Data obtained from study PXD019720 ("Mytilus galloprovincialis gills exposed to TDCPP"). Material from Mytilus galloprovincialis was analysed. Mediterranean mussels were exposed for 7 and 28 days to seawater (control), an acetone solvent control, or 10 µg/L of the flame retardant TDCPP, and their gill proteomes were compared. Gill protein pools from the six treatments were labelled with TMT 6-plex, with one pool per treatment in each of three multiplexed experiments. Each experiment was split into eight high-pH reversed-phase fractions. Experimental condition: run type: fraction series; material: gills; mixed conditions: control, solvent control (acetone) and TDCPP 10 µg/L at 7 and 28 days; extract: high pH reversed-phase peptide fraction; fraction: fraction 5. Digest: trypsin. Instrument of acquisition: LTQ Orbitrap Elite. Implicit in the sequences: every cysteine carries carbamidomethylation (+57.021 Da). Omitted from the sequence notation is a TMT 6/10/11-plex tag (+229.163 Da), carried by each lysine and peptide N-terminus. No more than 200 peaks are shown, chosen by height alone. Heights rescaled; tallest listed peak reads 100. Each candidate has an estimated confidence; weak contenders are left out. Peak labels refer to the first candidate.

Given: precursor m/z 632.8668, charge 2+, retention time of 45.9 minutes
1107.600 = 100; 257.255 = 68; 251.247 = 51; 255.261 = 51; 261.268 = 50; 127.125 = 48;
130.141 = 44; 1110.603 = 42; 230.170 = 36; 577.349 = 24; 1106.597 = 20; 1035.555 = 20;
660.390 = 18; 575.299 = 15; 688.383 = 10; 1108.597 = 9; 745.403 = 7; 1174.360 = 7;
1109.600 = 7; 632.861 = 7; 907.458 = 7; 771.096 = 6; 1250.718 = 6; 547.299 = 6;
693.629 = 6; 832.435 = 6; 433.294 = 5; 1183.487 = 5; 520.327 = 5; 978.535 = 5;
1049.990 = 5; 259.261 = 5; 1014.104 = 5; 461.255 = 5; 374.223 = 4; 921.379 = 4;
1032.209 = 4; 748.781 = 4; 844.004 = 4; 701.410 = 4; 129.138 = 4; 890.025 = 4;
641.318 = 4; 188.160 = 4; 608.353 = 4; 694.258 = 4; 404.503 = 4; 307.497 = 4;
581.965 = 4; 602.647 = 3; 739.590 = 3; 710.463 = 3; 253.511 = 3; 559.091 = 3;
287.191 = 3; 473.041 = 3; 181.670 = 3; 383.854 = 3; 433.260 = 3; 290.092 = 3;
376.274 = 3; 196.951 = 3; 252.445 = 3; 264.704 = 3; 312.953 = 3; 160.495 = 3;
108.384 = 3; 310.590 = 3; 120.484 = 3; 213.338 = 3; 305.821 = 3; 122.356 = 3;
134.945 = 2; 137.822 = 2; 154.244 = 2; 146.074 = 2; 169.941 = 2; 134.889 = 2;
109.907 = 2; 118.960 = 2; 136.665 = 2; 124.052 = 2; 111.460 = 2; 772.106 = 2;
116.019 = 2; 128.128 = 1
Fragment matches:
* 127.125 = reporter
* 130.141 = reporter
* 230.170 = tag ion
* 577.349 = y4
* 660.390 = a5
* 575.299 = b4
* 688.383 = b5
* 745.403 = b6
* 632.861 = precursor(2+)
* 547.299 = a4
* 832.435 = b7
* 433.294 = y2
* 520.327 = y3
* 978.535 = y8
* 461.255 = b3
* 374.223 = b2
* 129.138 = reporter
* 287.191 = b1
* 433.260 = a3
* 376.274 = y1
* 128.128 = reporter
Sequence: GSSNIGSGK
ID confidence: 90%
Competing matches: nothing close
Calculated monoisotopic mass: 1263.7189 Da
Precursor neutral mass: 1263.719 Da